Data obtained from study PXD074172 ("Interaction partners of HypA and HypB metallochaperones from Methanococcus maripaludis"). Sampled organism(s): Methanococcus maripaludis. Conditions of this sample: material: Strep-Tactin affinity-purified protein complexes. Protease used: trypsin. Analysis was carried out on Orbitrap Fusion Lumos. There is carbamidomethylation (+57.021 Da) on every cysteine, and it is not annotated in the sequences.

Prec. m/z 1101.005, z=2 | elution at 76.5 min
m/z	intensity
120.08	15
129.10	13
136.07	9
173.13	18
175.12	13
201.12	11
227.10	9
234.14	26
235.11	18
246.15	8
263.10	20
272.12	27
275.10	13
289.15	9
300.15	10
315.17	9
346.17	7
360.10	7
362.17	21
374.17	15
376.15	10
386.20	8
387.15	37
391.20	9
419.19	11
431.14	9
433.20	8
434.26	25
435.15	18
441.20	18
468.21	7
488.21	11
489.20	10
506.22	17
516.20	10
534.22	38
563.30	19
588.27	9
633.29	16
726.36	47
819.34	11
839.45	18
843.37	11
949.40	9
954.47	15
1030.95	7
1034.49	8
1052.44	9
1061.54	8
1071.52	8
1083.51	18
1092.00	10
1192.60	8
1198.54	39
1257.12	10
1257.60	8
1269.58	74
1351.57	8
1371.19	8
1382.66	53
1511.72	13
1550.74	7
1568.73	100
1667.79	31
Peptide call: DGVDFVGELADEDIYETVSK, 0.99
Modified residues: none | Share of listed intensity explained: 74% | Cleavages seen: 15 of 19 | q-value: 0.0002
Matched peaks:
  120.08 F immonium
  129.10 y1-H2O
  136.07 Y immonium
  173.13 internal TV-CO
  201.12 internal TV
  234.14 y2
  235.11 internal DF-CO
  263.10 internal DF
  272.12 b3
  300.15 internal GEL
  360.10 internal DED
  362.17 internal VDF
  387.15 b4
  419.19 internal GVDF
  431.14 internal ADED
  434.26 y4
  506.22 a5
  516.20 b5-H2O
  534.22 b5
  563.30 y5
  633.29 b6
  726.36 y6
  819.34 b8
  839.45 y7
  954.47 y8
  1034.49 y19-H2O²⁺
  1083.51 y9
  1092.00 p-H2O²⁺
  1198.54 y10
  1269.58 y11
  1382.66 y12
  1511.72 y13
  1568.73 y14
  1667.79 y15